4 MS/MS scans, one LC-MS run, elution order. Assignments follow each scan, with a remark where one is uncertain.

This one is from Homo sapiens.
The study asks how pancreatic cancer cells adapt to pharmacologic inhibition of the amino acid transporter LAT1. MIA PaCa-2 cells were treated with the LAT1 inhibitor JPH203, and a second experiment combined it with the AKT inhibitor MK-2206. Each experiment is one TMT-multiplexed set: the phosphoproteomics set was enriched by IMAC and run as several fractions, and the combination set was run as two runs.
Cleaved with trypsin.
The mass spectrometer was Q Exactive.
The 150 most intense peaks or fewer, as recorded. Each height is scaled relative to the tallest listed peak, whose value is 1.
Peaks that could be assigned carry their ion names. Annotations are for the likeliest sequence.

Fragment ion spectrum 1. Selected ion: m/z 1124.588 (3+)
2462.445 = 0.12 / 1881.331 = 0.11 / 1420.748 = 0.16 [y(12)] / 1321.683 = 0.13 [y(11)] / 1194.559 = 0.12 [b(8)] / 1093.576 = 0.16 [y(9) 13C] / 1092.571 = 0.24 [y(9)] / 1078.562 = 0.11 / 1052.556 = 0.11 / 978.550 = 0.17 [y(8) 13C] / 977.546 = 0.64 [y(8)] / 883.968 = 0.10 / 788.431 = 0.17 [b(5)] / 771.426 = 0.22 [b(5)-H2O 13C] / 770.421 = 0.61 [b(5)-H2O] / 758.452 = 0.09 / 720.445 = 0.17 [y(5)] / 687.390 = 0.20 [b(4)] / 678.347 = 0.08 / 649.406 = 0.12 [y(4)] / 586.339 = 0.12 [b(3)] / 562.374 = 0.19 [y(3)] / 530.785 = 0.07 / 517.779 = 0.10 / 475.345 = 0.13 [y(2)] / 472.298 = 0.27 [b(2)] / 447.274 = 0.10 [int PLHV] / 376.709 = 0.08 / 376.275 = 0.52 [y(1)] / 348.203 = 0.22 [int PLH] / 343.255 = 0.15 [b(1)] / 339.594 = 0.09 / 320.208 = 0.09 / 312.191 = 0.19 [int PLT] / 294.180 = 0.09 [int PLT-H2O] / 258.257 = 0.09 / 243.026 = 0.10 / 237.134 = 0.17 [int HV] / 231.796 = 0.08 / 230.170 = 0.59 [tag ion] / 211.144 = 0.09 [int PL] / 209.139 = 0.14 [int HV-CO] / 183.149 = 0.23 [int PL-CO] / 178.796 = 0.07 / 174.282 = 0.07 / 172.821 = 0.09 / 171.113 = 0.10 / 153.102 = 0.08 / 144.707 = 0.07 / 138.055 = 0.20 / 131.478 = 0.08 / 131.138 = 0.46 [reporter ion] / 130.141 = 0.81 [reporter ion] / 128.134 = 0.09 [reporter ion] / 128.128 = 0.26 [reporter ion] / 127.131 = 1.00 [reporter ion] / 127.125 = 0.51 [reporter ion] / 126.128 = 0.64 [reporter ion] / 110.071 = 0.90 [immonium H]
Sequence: [TMT6plex]-LENTTPT[Phospho]QPLTPLHVVTQN[Deamidated]GAEASSVK[TMT6plex]
Match confidence: 90%
Taxon: Homo sapiens

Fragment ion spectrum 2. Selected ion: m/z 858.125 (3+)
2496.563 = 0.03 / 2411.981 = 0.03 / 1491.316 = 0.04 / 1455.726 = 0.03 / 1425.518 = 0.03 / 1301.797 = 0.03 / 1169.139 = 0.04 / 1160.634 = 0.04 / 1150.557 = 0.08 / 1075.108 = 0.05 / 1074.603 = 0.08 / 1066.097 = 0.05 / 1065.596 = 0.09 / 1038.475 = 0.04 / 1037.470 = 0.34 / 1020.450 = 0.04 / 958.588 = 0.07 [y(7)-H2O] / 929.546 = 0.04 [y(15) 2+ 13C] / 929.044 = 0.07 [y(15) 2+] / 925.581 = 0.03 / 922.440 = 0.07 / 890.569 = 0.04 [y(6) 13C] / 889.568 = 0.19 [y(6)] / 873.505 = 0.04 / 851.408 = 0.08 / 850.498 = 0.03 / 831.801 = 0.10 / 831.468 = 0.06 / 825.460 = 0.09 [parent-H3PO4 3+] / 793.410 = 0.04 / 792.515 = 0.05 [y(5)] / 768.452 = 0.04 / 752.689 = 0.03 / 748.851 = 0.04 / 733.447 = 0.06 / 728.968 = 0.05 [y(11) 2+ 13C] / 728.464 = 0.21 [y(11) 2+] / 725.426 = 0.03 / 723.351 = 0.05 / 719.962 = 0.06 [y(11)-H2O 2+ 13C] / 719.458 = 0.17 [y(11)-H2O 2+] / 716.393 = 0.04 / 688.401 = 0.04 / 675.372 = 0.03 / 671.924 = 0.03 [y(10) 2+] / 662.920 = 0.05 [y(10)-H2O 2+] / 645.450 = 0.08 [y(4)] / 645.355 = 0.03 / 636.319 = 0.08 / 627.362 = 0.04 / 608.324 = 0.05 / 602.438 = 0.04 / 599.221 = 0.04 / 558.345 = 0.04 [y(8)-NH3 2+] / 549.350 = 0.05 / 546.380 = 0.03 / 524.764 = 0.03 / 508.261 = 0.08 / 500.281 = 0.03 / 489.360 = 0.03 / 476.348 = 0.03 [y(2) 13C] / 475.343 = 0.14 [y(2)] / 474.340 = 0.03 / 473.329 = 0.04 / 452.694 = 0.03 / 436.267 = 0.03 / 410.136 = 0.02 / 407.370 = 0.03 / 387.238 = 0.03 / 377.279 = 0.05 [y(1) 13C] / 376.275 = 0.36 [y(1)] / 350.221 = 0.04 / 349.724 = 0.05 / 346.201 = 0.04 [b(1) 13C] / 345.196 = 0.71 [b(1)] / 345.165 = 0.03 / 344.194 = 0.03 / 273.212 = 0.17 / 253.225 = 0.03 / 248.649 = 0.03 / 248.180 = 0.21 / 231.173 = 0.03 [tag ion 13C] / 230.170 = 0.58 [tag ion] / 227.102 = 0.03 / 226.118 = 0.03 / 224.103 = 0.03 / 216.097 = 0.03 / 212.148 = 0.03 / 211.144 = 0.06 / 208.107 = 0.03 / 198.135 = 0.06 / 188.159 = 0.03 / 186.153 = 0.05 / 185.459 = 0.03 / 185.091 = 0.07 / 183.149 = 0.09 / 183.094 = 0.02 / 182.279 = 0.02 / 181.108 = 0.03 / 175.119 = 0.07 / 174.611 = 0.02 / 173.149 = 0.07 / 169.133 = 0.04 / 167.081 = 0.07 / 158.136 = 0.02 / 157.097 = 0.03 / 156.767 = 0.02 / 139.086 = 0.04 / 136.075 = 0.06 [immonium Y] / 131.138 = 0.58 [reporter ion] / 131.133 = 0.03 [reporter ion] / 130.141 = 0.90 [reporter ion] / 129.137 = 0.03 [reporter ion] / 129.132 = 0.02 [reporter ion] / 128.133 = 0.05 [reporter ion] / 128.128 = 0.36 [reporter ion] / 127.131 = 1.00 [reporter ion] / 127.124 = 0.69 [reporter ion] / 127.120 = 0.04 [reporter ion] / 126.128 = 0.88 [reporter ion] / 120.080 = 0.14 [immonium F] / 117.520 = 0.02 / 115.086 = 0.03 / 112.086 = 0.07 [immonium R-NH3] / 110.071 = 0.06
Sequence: [TMT6plex]-N[Deamidated]Y[Phospho]QSQADIPIRSPFGIVK[TMT6plex]
Match confidence: 80%

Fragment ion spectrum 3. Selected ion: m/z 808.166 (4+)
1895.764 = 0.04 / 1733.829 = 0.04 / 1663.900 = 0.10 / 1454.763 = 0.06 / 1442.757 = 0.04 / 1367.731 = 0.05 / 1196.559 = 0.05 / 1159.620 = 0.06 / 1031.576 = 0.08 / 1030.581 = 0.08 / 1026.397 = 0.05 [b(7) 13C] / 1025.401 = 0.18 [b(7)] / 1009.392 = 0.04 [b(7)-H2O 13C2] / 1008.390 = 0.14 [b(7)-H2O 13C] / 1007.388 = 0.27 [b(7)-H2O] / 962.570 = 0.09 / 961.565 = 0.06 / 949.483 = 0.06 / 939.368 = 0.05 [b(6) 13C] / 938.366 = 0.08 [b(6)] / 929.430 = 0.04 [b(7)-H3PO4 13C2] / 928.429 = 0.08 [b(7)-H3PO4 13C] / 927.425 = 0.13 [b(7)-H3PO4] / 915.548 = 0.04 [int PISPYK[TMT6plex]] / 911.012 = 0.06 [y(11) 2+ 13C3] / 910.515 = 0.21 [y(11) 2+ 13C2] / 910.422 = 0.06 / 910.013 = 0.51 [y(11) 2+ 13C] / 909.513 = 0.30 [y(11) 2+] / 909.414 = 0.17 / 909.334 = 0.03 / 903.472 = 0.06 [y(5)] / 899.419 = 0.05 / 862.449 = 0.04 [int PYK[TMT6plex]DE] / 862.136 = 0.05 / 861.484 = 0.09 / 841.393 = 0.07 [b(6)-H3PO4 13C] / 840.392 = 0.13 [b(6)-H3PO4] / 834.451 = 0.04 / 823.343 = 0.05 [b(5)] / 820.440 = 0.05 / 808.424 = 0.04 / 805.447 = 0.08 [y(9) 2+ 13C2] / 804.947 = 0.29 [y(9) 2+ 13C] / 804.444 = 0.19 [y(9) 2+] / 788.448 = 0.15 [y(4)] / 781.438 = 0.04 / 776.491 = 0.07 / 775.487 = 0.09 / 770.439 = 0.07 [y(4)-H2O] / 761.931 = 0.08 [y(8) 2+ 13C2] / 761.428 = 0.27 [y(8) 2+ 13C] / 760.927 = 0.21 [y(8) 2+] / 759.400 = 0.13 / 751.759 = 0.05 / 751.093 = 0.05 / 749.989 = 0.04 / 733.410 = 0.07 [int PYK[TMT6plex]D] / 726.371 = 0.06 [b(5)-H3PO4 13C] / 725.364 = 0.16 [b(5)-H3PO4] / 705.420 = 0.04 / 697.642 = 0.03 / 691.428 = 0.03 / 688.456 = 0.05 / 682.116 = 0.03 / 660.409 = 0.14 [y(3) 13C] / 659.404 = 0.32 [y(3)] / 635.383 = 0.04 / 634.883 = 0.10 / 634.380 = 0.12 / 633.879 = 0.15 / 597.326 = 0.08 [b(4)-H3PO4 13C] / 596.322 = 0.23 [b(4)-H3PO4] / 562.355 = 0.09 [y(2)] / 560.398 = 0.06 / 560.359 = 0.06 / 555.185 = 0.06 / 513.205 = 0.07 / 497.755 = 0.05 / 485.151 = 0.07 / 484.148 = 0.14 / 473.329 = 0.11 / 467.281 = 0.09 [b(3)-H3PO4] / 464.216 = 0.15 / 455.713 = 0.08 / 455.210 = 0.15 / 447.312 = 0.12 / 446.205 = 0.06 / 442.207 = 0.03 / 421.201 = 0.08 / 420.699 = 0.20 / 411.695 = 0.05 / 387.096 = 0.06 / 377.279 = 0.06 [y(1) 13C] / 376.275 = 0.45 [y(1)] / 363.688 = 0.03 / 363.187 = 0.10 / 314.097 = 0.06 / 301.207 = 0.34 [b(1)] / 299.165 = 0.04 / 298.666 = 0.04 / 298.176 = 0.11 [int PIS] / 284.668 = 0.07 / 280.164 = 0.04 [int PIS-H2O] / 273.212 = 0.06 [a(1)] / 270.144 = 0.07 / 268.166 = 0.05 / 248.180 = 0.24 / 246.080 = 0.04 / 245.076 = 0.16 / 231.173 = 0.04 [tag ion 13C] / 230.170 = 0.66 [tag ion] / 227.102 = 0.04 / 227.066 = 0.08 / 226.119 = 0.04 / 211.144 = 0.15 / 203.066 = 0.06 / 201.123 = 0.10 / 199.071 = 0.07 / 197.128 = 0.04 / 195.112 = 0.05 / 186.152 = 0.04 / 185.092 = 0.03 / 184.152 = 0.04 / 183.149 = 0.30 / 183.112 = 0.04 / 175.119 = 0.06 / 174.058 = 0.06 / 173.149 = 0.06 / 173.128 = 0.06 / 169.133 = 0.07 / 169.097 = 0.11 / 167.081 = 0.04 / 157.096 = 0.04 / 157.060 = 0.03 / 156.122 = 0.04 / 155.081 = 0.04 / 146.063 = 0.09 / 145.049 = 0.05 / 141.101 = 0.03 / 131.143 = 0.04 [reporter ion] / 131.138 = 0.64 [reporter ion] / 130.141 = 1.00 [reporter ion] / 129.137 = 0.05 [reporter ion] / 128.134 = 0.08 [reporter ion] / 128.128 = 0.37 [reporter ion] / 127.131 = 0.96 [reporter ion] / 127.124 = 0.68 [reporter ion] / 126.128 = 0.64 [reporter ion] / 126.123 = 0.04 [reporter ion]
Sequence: [TMT6plex]-APS[Phospho]EEDSLSSVPISPYK[TMT6plex]DEPWK[TMT6plex] as its M+1 isotope
Match confidence: 99%
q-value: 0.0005; Taxon: Homo sapiens

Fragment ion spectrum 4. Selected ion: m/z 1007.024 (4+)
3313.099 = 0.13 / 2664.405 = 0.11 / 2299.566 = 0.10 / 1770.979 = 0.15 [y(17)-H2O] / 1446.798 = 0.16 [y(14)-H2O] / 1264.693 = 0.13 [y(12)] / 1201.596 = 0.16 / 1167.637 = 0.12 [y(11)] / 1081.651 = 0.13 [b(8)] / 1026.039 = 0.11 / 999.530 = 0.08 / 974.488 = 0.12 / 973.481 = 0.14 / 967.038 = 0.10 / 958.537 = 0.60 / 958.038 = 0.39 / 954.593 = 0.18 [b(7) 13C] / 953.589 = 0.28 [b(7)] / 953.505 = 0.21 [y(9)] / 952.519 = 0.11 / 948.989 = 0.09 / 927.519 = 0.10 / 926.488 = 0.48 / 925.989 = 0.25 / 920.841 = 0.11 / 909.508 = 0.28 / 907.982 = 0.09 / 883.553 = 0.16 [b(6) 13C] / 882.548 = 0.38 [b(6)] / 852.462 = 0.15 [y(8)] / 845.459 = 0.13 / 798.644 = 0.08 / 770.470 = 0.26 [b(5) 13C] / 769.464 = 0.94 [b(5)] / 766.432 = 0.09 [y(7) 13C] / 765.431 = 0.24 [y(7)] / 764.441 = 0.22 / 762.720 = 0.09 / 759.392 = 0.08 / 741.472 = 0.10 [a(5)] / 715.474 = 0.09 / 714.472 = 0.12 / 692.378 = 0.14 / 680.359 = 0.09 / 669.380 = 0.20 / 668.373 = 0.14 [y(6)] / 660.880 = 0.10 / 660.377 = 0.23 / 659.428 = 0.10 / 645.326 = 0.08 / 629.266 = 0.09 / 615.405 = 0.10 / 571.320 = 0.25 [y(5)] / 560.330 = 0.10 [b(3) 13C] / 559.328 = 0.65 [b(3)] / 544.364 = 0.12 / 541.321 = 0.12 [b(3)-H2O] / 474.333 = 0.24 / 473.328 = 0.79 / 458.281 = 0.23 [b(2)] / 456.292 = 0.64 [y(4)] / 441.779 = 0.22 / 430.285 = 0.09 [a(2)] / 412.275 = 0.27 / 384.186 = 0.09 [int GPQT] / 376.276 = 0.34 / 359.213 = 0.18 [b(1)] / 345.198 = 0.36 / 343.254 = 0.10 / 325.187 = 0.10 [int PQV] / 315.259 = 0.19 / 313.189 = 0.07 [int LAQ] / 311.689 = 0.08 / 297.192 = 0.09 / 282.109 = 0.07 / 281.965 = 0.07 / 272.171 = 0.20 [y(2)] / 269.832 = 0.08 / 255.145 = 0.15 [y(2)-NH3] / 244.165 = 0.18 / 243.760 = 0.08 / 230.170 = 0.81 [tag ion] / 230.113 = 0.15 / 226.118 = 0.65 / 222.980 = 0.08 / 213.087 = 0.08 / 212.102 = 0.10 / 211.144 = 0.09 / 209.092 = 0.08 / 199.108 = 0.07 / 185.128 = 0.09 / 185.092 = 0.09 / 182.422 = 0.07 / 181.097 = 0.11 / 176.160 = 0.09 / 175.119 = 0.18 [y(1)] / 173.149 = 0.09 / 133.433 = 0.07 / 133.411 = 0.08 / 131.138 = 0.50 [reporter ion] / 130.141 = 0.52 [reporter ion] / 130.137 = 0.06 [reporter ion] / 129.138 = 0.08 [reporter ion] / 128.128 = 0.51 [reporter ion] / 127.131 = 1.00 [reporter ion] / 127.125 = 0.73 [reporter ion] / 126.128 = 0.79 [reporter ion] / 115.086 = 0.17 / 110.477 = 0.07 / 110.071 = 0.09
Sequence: [TMT6plex]-EVTPILAQT[Phospho]QSSGPQTSTTPQVLSPTITSPPN[Deamidated]ALPR
Match confidence: 90%
Taxon: Homo sapiens